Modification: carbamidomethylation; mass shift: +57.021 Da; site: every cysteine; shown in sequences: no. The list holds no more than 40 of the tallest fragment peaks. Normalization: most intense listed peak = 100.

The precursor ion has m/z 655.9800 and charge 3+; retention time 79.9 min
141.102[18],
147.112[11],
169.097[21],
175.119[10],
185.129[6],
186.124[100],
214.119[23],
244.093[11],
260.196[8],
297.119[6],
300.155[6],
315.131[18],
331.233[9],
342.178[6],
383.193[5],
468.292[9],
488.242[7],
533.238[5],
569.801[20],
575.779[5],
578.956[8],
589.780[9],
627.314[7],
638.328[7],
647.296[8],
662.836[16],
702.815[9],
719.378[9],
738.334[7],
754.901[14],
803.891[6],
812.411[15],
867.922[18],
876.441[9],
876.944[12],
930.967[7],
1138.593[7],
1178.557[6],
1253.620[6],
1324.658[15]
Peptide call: QSPLMGRSSYLALPGGGDC - weak, 45%
Fragment ions: nothing assigned

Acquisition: Organism(s): Homo sapiens. Experimental condition: strain: HEK293T; material: immunopurified Myc-PLK1 from cells; genotype: Myc-PLK1 overexpression; treatment: benzarone; dose: 10 uM; time: 2 h. Enzyme: trypsin. The mass spectrometer used was Q Exactive, with HCD as the fragmentation method.